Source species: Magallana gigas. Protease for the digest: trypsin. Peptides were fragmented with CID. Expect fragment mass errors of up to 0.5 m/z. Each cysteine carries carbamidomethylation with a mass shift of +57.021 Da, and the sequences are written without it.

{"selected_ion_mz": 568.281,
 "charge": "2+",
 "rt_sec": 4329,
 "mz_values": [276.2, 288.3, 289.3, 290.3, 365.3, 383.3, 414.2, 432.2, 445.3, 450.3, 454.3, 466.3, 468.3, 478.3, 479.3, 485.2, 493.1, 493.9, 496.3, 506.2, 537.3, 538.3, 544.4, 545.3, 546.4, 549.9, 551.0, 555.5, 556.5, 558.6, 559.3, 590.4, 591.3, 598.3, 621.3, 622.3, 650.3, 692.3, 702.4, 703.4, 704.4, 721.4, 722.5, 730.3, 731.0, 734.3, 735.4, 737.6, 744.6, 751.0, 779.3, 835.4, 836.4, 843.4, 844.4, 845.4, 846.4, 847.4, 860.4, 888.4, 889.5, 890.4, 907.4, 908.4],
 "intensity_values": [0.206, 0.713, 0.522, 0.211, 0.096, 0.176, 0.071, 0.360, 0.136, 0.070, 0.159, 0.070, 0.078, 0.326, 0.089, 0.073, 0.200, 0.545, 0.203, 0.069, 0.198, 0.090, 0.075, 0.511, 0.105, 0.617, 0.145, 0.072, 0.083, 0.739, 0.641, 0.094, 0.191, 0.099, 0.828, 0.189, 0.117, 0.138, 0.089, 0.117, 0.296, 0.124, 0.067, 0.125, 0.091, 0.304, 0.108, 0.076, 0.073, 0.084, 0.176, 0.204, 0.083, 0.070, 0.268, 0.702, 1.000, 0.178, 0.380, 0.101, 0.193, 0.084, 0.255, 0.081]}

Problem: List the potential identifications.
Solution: LDQSFIRPC
Assignment confidence: confident

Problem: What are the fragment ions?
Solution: 276.2 [y2], 432.2 [y3], 545.3 [y4], 692.3 [y5], 779.3 [y6], 907.4 [y7], 454.3 [y7++], 591.3 [b5], 704.4 [b6], 860.4 [b7], 414.2 [y3-H2O], 889.5 [y7-H2O], 843.4 [b7-NH3], 559.3 [precursor-H2O++], 546.4 [y4 M+1], 890.4 [y7-H2O M+1], 908.4 [y7 M+1]

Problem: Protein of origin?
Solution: Small ribosomal subunit protein bS6m (A0A8W8J3G7), residues 97 to 105; number of other genes with the same peptide: 1.

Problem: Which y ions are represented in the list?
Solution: y2, y3, y4, y5, y6 and y7.

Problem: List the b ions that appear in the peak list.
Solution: b5, b6 and b7.